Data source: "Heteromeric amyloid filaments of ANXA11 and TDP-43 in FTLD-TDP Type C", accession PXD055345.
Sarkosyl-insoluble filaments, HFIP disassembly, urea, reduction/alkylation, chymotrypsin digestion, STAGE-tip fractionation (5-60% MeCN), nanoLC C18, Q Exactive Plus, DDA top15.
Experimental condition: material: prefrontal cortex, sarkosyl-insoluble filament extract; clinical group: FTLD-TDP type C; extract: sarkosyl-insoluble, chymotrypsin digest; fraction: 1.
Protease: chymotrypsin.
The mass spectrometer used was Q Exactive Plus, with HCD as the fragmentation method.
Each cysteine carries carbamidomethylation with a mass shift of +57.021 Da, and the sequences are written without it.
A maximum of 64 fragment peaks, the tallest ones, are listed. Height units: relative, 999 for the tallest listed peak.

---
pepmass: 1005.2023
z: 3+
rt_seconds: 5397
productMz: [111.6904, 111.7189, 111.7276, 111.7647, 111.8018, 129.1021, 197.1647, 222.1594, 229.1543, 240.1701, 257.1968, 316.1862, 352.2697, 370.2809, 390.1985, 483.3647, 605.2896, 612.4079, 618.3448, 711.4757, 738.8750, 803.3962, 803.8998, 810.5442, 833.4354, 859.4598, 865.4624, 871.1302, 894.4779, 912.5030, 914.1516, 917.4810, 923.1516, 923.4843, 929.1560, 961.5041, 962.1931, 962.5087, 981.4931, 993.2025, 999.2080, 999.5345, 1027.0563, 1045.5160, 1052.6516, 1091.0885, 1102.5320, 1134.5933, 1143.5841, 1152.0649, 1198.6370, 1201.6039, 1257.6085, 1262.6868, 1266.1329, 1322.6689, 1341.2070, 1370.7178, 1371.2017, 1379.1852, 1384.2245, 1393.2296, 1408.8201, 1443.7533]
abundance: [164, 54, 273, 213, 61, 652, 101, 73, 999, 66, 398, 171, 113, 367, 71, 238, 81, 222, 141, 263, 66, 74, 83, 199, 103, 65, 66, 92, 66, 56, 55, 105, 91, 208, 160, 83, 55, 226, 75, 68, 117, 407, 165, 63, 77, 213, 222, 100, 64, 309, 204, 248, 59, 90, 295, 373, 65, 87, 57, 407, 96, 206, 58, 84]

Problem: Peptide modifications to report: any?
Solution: No, none.

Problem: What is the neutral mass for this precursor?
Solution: Taking the proton mass 1.00728 off the m/z and then multiplying by 3 gives 3012.585 Da.

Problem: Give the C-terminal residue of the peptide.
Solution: Leucine or isoleucine (L/I).

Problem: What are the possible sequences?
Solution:
  KKILEVVNQIQDEERMVQSQKSSSPL (99%)

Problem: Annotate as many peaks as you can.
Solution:
- 129.1021: b2^2
- 229.1543: y2
- 240.1701: b2-NH3
- 257.1968: b2
- 316.1862: y3
- 352.2697: b3-H2O
- 370.2809: b3
- 390.1985: KSSS internal
- 483.3647: b4
- 612.4079: b5
- 618.3448: y6
- 711.4757: b6
- 738.8750: y13^2
- 803.3962: y14^2
- 803.8998: y14^2 13C
- 810.5442: b7
- 833.4354: y8
- 961.5041: y9
- 962.5087: y25^3
- 981.4931: y17^2
- 999.2080: precursor-H2O^3
- 999.5345: precursor-NH3^3
- 1027.0563: b17^2
- 1045.5160: y18^2
- 1052.6516: b9
- 1091.0885: b18^2
- 1102.5320: y19^2
- 1134.5933: b19^2
- 1152.0649: y20^2
- 1198.6370: b20^2
- 1201.6039: y21^2
- 1257.6085: y22-NH3^2
- 1262.6868: b21^2
- 1266.1329: y22^2
- 1322.6689: y23^2
- 1341.2070: b23-NH3^2
- 1384.2245: b24-H2O^2
- 1393.2296: b24^2
- 1408.8201: b12